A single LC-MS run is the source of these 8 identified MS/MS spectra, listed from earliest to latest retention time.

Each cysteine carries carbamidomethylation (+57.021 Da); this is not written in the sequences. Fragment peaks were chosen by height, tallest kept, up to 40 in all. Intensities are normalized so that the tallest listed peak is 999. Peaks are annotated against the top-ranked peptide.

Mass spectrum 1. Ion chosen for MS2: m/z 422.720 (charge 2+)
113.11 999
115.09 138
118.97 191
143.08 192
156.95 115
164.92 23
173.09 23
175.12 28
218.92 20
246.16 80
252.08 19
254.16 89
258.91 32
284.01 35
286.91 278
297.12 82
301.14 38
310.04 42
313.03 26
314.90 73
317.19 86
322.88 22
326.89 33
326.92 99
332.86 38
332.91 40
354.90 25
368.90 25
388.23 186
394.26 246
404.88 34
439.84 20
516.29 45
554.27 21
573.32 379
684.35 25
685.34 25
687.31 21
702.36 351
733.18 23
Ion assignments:
m/z 175.12: y1
m/z 246.16: y2
m/z 317.19: y3
m/z 388.23: y4
m/z 516.29: y5
m/z 573.32: y6
m/z 702.36: y7
m/z 143.08: b2
m/z 684.35: y7-H2O
m/z 685.34: y7-NH3
m/z 115.09: a2
ID: AAEGQAAAR [99%]
Chemical formula: C33H57N13O13
Theoretical neutral mass: 843.4199 Da

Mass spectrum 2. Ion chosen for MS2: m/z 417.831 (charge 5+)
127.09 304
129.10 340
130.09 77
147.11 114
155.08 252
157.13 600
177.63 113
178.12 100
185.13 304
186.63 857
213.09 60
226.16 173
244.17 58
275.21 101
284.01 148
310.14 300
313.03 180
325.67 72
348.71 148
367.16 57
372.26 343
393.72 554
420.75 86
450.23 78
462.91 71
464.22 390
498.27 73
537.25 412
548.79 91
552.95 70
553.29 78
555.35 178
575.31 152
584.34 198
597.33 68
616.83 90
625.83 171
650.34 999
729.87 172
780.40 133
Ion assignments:
m/z 147.11: y1
m/z 275.21: y2
m/z 372.26: y3
m/z 186.63: y3++
m/z 584.34: y5
m/z 155.08: b2
m/z 625.83: b13++
m/z 129.10: y1-H2O
m/z 130.09: y1-NH3
m/z 178.12: y3-NH3++
m/z 616.83: b13-H2O++
m/z 127.09: a2
m/z 310.14: int(PPD)
m/z 367.16: int(DPGP)
m/z 464.22: int(PGPPD)
ID: GPTGERPLAAGKDPGPPDPKK [90%]
Chemical formula: C91H149N27O29
Theoretical neutral mass: 2084.1015 Da

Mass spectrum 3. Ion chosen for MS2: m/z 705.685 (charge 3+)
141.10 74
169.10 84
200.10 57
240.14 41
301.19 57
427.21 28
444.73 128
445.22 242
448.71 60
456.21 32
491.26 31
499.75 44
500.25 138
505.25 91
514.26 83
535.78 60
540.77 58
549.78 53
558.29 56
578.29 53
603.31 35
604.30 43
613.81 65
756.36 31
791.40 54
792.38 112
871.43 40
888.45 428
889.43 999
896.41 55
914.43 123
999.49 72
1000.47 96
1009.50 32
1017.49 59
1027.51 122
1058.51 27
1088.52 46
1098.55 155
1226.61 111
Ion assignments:
m/z 301.19: y3
m/z 604.30: y6
m/z 792.38: y8
m/z 889.43: y9
m/z 445.22: y9++
m/z 1017.49: y10
m/z 1088.52: y11
m/z 169.10: b2
m/z 240.14: b3
m/z 456.21: b5
m/z 756.36: b8
m/z 914.43: b10
m/z 1027.51: b11
m/z 514.26: b11++
m/z 1098.55: b12
m/z 549.78: b12++
m/z 1226.61: b13
m/z 613.81: b13++
m/z 871.43: y9-H2O
m/z 999.49: y10-H2O
m/z 1000.47: y10-NH3
m/z 500.25: y10-H2O++
m/z 896.41: b10-H2O
m/z 448.71: b10-H2O++
m/z 1009.50: b11-H2O
m/z 505.25: b11-H2O++
m/z 540.77: b12-H2O++
m/z 141.10: a2
m/z 200.10: int(AQ)
ID: APASEKGDGTLAQPSTSSQ[+0.9840]GPK [99%]
Chemical formula: C87H143N25O36
Theoretical neutral mass: 2114.0128 Da

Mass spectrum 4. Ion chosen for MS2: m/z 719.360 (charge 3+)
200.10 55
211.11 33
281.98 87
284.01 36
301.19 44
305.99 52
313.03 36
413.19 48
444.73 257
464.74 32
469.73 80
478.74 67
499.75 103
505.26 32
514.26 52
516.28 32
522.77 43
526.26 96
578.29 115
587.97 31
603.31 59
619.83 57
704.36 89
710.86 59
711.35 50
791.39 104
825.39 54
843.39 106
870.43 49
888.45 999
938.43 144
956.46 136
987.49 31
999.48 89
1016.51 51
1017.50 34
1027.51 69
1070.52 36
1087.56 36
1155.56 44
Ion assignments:
m/z 301.19: y3
m/z 516.28: y5
m/z 603.31: y6
m/z 704.36: y7
m/z 791.39: y8
m/z 888.45: y9
m/z 444.73: y9++
m/z 1016.51: y10
m/z 1087.56: y11
m/z 211.11: b2
m/z 870.43: y9-H2O
m/z 999.48: y10-NH3
m/z 499.75: y10-H2O++
m/z 1070.52: y11-NH3
m/z 938.43: b10-H2O
m/z 526.26: b11-H2O++
m/z 200.10: int(AQ)
ID: [+42.0106]-APASEKGDGTLAQPSTSSQGPK [90%]
Chemical formula: C89H146N26O36
Theoretical neutral mass: 2155.0393 Da

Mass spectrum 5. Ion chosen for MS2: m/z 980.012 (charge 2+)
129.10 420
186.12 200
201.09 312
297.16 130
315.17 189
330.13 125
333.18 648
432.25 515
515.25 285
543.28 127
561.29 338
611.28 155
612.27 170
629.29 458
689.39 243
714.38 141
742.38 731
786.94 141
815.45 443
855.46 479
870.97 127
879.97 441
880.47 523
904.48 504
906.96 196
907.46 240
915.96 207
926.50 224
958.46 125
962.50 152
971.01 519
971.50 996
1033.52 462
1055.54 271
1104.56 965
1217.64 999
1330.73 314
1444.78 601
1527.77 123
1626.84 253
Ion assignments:
m/z 333.18: y3
m/z 432.25: y4
m/z 561.29: y5
m/z 689.39: y6
m/z 904.48: y8
m/z 1033.52: y9
m/z 1104.56: y10
m/z 1217.64: y11
m/z 1330.73: y12
m/z 1444.78: y13
m/z 786.94: y14++
m/z 815.45: y15++
m/z 879.97: y16++
m/z 201.09: b2
m/z 330.13: b3
m/z 515.25: b5
m/z 629.29: b6
m/z 742.38: b7
m/z 855.46: b8
m/z 926.50: b9
m/z 1055.54: b10
m/z 1527.77: b14
m/z 1626.84: b15
m/z 906.96: b17++
m/z 129.10: y1-H2O
m/z 315.17: y3-H2O
m/z 543.28: y5-H2O
m/z 714.38: y13-NH3++
m/z 870.97: y16-H2O++
m/z 611.28: b6-H2O
m/z 612.27: b6-NH3
m/z 971.01: prec-H2O++
m/z 971.50: prec-NH3++
m/z 186.12: int(GK)
m/z 880.47: y16++ isotope
m/z 907.46: b17++ isotope
ID: AEEGKNILAESQKEVGEK [99%]
Chemical formula: C82H139N23O32
Theoretical neutral mass: 1957.9956 Da

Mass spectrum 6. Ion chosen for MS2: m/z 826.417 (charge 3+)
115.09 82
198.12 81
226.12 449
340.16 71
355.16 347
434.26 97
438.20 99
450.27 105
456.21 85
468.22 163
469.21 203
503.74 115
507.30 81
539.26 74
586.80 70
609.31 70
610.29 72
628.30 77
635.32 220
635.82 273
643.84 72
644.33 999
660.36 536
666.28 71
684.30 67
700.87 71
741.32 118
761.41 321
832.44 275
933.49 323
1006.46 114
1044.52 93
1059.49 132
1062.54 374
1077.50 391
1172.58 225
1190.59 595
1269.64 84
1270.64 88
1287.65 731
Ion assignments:
m/z 434.26: y4
m/z 660.36: y6
m/z 761.41: y7
m/z 832.44: y8
m/z 933.49: y9
m/z 1062.54: y10
m/z 644.33: y12++
m/z 700.87: y13++
m/z 340.16: b5
m/z 469.21: b6
m/z 684.30: b9
m/z 741.32: b10
m/z 1006.46: b13
m/z 1077.50: b14
m/z 1190.59: b15
m/z 1287.65: b16
m/z 1044.52: y10-H2O
m/z 586.80: y11-H2O++
m/z 635.32: y12-H2O++
m/z 635.82: y12-NH3++
m/z 666.28: b9-H2O
m/z 1059.49: b14-H2O
m/z 1172.58: b15-H2O
m/z 198.12: int(PQ-CO)
m/z 226.12: int(PQ)
m/z 355.16: int(PQQ[+0.9840])
m/z 450.27: int(PPAAL)
m/z 456.21: int(PQQ[+0.9840]T)
m/z 628.30: int(PQQ[+0.9840]TAT)
ID: GGGPAEGSAGPPAALPQQ[+0.9840]TATPETSVK [95%]
Chemical formula: C105H169N29O40
Theoretical neutral mass: 2476.2082 Da

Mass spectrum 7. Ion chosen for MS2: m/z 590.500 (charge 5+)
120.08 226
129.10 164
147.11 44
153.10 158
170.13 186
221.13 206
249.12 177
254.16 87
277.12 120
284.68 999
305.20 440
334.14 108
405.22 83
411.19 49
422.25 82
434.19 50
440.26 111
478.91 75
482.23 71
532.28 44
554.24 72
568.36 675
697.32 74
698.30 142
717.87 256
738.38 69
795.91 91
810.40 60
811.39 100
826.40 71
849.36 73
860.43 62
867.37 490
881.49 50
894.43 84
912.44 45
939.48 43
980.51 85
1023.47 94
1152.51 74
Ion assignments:
m/z 147.11: y1
m/z 568.36: y5
m/z 284.68: y5++
m/z 881.49: y8
m/z 717.87: y13++
m/z 478.91: y13+++
m/z 795.91: y15++
m/z 860.43: y16++
m/z 129.10: y1-H2O
m/z 221.13: int(TF-CO)
m/z 249.12: int(TF)
m/z 254.16: int(PR)
m/z 277.12: int(FE)
m/z 334.14: int(FEG)
m/z 411.19: int(PPSE)
m/z 422.25: int(PRPA)
m/z 482.23: int(PPSEA)
m/z 554.24: int(PMTHS)
m/z 120.08: F immonium
ID: [+42.0106]-KPPSEASELTFEGVPMTHSPTDPRPAK [85%]
Chemical formula: C129H202N34O43S
Theoretical neutral mass: 2947.4386 Da

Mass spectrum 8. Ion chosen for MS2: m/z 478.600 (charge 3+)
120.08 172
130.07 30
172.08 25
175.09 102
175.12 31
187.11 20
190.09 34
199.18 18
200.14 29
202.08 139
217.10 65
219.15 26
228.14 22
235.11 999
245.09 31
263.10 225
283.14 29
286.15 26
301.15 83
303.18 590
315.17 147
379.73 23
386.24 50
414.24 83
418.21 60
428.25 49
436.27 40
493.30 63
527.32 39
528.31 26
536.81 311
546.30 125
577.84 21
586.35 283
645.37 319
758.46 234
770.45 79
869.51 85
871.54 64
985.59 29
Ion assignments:
m/z 175.12: y1
m/z 303.18: y2
m/z 418.21: y3
m/z 546.30: y4
m/z 645.37: y5
m/z 758.46: y6
m/z 379.73: y6++
m/z 871.54: y7
m/z 436.27: y7++
m/z 985.59: y8
m/z 493.30: y8++
m/z 536.81: y9++
m/z 586.35: y10++
m/z 263.10: b2
m/z 286.15: y2-NH3
m/z 577.84: y10-NH3++
m/z 245.09: b2-H2O
m/z 235.11: a2
m/z 187.11: int(VS)
m/z 200.14: int(NL-CO)
m/z 202.08: int(SN)
m/z 228.14: int(NL)
m/z 283.14: int(VSN-H2O)
m/z 301.15: int(VSN)
m/z 315.17: int(SNL)
m/z 414.24: int(VSNL)
m/z 428.25: int(SNLI)
m/z 120.08: F immonium
ID: DFVSNLIVKDQR [99%]
Chemical formula: C63H104N18O20
Theoretical neutral mass: 1432.7674 Da

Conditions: Species: Homo sapiens. Cleaved with trypsin. Acquired with HCD fragmentation.